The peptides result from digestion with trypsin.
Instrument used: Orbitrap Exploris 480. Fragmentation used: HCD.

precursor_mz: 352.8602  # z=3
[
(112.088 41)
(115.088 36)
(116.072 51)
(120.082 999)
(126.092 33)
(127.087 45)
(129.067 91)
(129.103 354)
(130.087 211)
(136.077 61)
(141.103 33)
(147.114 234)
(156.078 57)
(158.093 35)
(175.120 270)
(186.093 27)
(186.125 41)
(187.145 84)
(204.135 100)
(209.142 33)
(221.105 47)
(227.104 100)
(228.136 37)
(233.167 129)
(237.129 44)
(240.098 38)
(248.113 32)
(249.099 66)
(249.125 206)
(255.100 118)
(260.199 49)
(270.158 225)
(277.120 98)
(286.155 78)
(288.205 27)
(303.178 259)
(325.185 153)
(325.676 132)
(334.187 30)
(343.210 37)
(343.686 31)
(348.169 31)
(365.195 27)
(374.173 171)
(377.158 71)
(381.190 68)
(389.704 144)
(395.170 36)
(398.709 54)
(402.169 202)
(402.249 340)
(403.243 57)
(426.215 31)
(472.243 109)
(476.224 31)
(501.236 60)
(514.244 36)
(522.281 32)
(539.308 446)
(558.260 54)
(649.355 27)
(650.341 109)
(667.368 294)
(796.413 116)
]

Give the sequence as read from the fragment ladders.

Precursor m/z 352.8602, charge 3+, neutral mass 1055.559 Da.

y ladder as read from the C-terminus, with water plus a proton (19.018) as the base:
y1 175.120: +156.102 = R
y2 303.178: +128.058 = Q
y3 402.249: +99.071 = V
y4 539.308: +137.059 = H
y5 667.368: +128.060 = Q
y6 796.413: +129.045 = E
Delta (MH+ - last y): 260.15 = a gap that could be F + L/I

That gives {260.15}EQHVQR; these steps do not settle the rest.

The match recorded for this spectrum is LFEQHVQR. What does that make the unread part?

LF weighs 260.152, for the gap of 260.15.
Calculated mass 1055.551 Da; observed 1055.559 Da.

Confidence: very strong
Marked peaks: 112.088 -> imm(R-NH3), 120.082 -> imm(F), 158.093 -> y(1)-NH3, 175.120 -> y(1), 228.136 -> internal-VQ, 233.167 -> a(2), 249.125 -> internal-FE-CO, 270.158 -> y(4)++, 277.120 -> internal-FE, 286.155 -> y(2)-NH3, 303.178 -> y(2), 325.676 -> y(5)-NH3++, 334.187 -> y(5)++, 365.195 -> internal-QHV, 377.158 -> internal-EQH-H2O, 389.704 -> y(6)-H2O++, 395.170 -> internal-EQH, 398.709 -> y(6)++, 402.249 -> y(3), 472.243 -> y(7)++, 501.236 -> b(4)-NH3, 522.281 -> y(4)-NH3, 539.308 -> y(4), 650.341 -> y(5)-NH3, 667.368 -> y(5), 796.413 -> y(6)